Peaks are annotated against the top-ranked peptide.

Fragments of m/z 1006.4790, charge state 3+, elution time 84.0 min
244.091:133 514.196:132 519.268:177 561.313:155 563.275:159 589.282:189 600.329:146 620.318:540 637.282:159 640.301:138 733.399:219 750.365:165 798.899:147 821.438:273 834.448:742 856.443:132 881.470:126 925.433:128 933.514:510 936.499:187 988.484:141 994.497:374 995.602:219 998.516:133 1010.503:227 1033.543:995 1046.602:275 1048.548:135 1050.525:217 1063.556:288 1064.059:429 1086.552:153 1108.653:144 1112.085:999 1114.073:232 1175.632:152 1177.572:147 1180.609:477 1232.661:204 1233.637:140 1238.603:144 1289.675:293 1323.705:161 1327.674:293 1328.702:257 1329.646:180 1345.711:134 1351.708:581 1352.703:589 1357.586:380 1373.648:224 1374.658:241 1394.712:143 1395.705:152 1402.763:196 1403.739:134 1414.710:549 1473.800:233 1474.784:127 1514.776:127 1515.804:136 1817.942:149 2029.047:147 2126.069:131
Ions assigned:
1033.54  y8+
1414.71  y11+
1180.61  y9+
1357.59  b13+
1327.67  y10+
1373.65  y23++
936.50  y7+
561.31  y4+
640.30  b6+
925.43  b9+
Possible identities:
  SSPRPDGVEDSTEFVSFFPDFLWTVR - 90%
Molecular formula: C139H197N33O43
Precursor mass error: -3.0 ppm
Matched intensity: 22%
Backbone bonds with an ion: 10 of 25
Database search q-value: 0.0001
Source protein: Guanylate-binding protein 6 (GBP6, Q6ZN66)
Precursor neutral mass: 3016.415 Da
Residues whose order the peaks leave open: S1-P3, R4-D6, G7-E9, D10-E13, F14-V15, D20-L22, W23-R26

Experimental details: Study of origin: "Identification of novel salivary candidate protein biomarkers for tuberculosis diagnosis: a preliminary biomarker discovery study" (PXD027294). Sample: Homo sapiens. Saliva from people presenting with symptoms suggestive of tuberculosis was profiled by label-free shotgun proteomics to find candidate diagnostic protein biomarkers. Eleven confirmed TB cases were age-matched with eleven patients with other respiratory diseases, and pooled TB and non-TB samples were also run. Sample details: material: saliva. Digestion of the proteins employed trypsin. Instrument and fragmentation method: Q Exactive, HCD.